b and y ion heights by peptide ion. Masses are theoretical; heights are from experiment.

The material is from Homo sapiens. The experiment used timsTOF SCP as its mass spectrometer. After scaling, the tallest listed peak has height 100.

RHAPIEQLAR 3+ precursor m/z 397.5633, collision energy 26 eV
294.1673 100 b2
365.2044 91 b3
365.2163 83 y6²⁺
487.2987 70 y4
616.3413 51 y5
826.4781 60 y7

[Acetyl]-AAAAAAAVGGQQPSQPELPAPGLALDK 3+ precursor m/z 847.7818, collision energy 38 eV
327.1663 27 b4
398.2034 33 b5
441.2582 16 y9²⁺
469.2405 100 b6
540.2776 57 b7
610.8479 50 y12²⁺
639.3461 58 b8
713.4192 39 y7
766.9196 51 y15²⁺
784.4564 13 y8
881.5091 20 y9
923.4889 33 y18²⁺
951.9996 29 y19²⁺
994.5931 29 y10
1037.0524 7 y21²⁺
1220.6885 20 y12

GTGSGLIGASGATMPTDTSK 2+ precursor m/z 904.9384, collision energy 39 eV
335.1925 48 y3
473.2354 53 b6
551.2672 42 y5
586.3195 81 b7
643.3409 16 b8
648.3199 100 y6
714.3781 46 b9
779.3604 43 y7
801.4101 44 b10
880.4081 46 y8
929.4687 18 b12
951.4452 39 y9
1008.4666 40 y10
1030.5164 33 b13
1095.4987 18 y11
1161.5569 33 b14
1166.5358 26 y12
1223.5573 50 y13
1336.6414 17 y14

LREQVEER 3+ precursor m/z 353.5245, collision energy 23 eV
304.1616 81 y2
399.2350 55 b3
433.2041 56 y3
527.2936 51 b4
532.2725 100 y4

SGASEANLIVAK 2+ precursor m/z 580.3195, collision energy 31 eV
216.0979 57 b3
303.1299 29 b4
317.2183 100 y3
430.3024 29 y4
432.1725 82 b5
543.3865 50 y5
617.2526 64 b7
657.4294 49 y6
728.4665 66 y7
730.3366 32 b8
843.4207 31 b9
857.5091 37 y8
942.4891 18 b10
944.5411 89 y9
1015.5782 33 y10
1072.5997 19 y11

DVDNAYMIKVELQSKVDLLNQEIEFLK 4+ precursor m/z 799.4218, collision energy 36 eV
330.1296 52 b3
407.2653 36 y3
510.7717 100 y8²⁺
515.2096 46 b5
536.3079 47 y4
649.3920 43 y5
678.2729 62 b6
778.4345 16 y6
867.9402 60 b15²⁺
1020.5360 29 y8
1023.5595 34 y17²⁺
1246.7042 34 y10
1278.6035 23 b11

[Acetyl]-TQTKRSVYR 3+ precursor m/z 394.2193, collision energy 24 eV
338.1823 58 y2
372.7036 89 b6²⁺
373.1718 18 b3
404.7430 28 y6²⁺
455.2669 75 y7²⁺
503.7694 100 b8²⁺
680.3839 53 y5
808.4788 31 y6
909.5265 26 y7

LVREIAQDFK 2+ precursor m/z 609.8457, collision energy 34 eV
294.1812 66 y2
369.2609 19 b3
409.2082 21 y3
498.3035 25 b4
537.2667 23 y4
608.3038 22 y5
611.3875 44 b5
682.4246 21 b6
721.3879 18 y6
810.4832 30 b7
850.4305 11 y7
925.5101 100 b8
1072.5786 43 b9